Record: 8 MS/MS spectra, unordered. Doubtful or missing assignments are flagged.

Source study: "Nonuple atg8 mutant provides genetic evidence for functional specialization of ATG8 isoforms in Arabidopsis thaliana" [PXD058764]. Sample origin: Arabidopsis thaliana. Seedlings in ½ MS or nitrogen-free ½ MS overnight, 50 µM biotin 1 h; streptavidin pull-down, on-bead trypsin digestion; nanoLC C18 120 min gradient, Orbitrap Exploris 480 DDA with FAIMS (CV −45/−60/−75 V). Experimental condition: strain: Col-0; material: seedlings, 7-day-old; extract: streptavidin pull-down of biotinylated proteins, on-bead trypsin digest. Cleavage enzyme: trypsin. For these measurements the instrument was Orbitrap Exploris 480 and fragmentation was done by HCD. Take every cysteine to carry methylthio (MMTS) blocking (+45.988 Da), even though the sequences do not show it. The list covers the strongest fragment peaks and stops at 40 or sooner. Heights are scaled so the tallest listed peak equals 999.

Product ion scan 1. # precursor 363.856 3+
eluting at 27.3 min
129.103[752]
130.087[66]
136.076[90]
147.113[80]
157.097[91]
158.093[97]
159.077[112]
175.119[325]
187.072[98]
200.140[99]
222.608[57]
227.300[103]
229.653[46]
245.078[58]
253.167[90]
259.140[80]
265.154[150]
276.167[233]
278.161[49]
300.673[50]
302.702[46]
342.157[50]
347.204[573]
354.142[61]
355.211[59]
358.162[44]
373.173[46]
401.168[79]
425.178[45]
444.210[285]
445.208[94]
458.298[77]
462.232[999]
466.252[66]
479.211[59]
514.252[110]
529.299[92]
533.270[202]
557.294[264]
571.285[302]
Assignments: y1-17 at 158.093; internal-AD-28 at 159.077; y1 at 175.119; internal-AD at 187.072; b2 at 200.140; b4^2 at 222.608; internal-ED at 245.078; y2-17 at 259.140; y2 at 276.167; y3 at 347.204; internal-EDL at 358.162; internal-KED at 373.173; b4 at 444.210; y4-17 at 445.208; y4 at 462.232; a5 at 529.299; y5 at 533.270; b5 at 557.294
Assignment: AKEDLADATR (99%)
Chemical formula: C44H76N14O18 | Precursor neutral mass: 1088.546 Da

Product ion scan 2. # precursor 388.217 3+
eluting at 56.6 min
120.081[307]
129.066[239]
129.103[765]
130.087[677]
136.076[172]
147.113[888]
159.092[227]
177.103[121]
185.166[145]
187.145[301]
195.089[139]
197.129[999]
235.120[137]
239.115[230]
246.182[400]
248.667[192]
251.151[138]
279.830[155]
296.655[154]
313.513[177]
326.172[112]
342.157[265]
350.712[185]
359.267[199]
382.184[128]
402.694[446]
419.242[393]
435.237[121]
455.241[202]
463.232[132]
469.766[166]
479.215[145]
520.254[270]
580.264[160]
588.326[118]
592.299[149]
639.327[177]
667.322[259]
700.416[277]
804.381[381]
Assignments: imm(F) at 120.081; y1-18 at 129.103; y1-17 at 130.087; y1 at 147.113; internal-HG at 195.089; a2 at 197.129; internal-TH at 239.115; y2 at 246.182; y4^2 at 248.667; internal-HL at 251.151; y7^3 at 279.830; y8^3 at 313.513; b3 at 326.172; internal-HGF at 342.157; y6^2 at 350.712; y3 at 359.267; b7^2 at 402.694; y7^2 at 419.242; a4 at 435.237; internal-GFHL at 455.241; b4 at 463.232; y8^2 at 469.766; internal-HGFH at 479.215; b5 at 520.254; a6 at 639.327; b6 at 667.322; y6 at 700.416; b7 at 804.381
Assignment: [Gln->pyro-Glu]-QITHGFHLVK (99%)
Chemical formula: C55H83N15O13 | Precursor neutral mass: 1161.629 Da

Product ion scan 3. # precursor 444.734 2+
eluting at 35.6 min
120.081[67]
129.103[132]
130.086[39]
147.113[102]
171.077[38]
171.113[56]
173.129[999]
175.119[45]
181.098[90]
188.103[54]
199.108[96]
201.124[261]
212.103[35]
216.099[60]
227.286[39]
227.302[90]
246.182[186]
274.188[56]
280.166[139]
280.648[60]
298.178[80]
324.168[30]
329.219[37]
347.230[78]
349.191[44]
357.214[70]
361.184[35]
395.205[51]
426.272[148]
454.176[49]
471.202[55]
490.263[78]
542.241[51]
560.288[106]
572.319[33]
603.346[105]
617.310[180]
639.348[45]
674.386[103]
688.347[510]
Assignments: y1-18 at 129.103; y1-17 at 130.086; y1 at 147.113; a2 at 173.129; b2 at 201.124; internal-PN at 212.103; y5^2 at 280.648; y3 at 349.191; y5 at 560.288; y6 at 617.310; y7 at 688.347
Assignment: SLAGPNMAK (99%)
Chemical formula: C37H65N11O12S | Precursor neutral mass: 887.453 Da

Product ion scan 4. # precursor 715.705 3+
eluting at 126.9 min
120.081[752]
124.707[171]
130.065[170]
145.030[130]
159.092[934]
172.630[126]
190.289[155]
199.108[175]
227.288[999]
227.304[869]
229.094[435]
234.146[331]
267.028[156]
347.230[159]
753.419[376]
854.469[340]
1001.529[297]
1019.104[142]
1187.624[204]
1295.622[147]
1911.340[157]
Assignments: imm(F) at 120.081; imm(W) at 159.092; internal-TP at 199.108; b2 at 229.094; y2 at 234.146; y3 at 347.230; y7 at 753.419; y8 at 854.469; y9 at 1001.529; y10 at 1187.624
Assignment: NNLGIFTPTWFTSATFLSK (90%)
Chemical formula: C102H149N23O28 | Precursor neutral mass: 2144.093 Da

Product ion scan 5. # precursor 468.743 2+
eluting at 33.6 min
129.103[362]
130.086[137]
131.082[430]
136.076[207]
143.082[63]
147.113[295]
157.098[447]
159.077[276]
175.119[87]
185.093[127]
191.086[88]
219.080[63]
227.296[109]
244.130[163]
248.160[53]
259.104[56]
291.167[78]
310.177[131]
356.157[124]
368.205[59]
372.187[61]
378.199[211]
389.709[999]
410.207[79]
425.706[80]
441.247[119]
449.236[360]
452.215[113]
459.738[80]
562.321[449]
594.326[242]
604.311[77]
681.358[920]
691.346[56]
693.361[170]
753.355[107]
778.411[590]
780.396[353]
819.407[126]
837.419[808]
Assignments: a2 at 129.103; y1-17 at 130.086; internal-AS-28 at 131.082; y1 at 147.113; b2 at 157.098; internal-AS at 159.077; internal-SM-28 at 191.086; internal-SM at 219.080; b3 at 244.130; y3 at 291.167; y4 at 378.199; y9-18^2 at 410.207; y5 at 449.236; p-18^2 at 459.738; y6 at 562.321; y7 at 693.361; y8 at 780.396; y9-18 at 819.407; y9 at 837.419
Assignment: VGSMLASGSK (99%)
Chemical formula: C38H69N11O14S | Precursor neutral mass: 935.471 Da

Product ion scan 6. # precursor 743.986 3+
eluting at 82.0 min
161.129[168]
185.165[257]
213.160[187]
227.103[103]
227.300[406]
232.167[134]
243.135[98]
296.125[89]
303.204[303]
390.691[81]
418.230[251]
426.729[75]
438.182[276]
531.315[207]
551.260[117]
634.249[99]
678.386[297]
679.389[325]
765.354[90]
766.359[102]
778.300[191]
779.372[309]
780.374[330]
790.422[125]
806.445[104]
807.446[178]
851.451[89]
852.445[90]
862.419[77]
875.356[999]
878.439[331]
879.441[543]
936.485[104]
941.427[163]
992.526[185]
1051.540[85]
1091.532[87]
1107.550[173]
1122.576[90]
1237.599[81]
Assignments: a2 at 185.165; b2 at 213.160; y7^2 at 438.182; y4 at 634.249; y6 at 778.300; y7 at 875.356; b9 at 941.427
Assignment: IVENPSDEGPESTPGSYCFR (90%)
Chemical formula: C94H140N24O35S2 | Precursor neutral mass: 2228.936 Da

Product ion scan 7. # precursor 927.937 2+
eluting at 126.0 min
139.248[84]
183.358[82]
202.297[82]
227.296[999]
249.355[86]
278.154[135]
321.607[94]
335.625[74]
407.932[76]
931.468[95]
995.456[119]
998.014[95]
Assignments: y2 at 278.154; b8 at 931.468; y9 at 995.456
Assignment: SLLDHFFAELGTMDMK (60%)
Precursor neutral mass: 1853.859 Da

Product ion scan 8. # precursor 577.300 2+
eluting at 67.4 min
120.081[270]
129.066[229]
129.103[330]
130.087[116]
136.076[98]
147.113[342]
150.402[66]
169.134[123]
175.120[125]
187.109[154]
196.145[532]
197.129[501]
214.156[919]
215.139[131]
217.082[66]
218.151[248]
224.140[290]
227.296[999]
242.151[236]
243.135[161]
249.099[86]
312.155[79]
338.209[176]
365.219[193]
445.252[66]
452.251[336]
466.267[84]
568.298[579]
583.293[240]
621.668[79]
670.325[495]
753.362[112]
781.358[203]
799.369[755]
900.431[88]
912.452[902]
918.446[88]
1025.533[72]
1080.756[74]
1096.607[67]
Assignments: imm(F) at 120.081; y1-18 at 129.103; y1-17 at 130.087; y1 at 147.113; a2 at 214.156; internal-IE-28 at 215.139; internal-ES at 217.082; y2 at 218.151; b2-18 at 224.140; b2 at 242.151; internal-IE at 243.135; b3-17 at 338.209; y3 at 365.219; y4 at 452.251; b4-18 at 466.267; p-18^2 at 568.298; y5 at 583.293; y6 at 670.325; y7-18 at 781.358; y7 at 799.369; y8 at 912.452; b8-18 at 918.446; y9 at 1025.533
Assignment: QIIESMSFAK (99%)
Chemical formula: C51H84N12O16S | Protein match: Beta-hexosaminidase 1 (HEXO1, A7WM73) | Position in protein: 206-215 | Precursor neutral mass: 1152.585 Da